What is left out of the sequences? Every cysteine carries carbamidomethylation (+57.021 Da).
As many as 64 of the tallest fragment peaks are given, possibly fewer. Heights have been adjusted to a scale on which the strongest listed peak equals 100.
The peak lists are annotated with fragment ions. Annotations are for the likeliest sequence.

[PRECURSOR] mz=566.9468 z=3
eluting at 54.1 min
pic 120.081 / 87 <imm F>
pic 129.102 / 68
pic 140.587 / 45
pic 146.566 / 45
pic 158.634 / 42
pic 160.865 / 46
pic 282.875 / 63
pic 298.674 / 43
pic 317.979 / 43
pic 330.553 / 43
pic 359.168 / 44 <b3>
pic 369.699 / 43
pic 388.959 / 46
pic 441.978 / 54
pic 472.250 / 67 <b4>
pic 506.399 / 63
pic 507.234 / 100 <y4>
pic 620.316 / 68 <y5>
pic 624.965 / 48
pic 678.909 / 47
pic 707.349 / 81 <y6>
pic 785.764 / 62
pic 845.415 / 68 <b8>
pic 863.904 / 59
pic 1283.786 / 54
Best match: RSDIQTSGFSLATCR
Estimated confidence: high, 90%
Other candidates: n/a
Modifications: only the fixed ones; Theoretical neutral mass: 1697.8155 Da; Intensity explained: 36%; Bond coverage: 6 of 14; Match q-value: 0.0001; Neutral mass: 1697.819 Da; Residues whose order the peaks leave open: R1-D3, Q5-G8, A12-R15

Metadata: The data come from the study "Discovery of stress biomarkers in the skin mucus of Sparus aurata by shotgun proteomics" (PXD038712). In terms of species, the sample is from Sparus aurata. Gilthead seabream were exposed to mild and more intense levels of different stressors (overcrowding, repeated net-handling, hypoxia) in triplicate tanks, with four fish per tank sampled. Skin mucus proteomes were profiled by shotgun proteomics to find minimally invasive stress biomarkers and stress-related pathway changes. The proteins had been digested by trypsin. These spectra were measured on Q Exactive.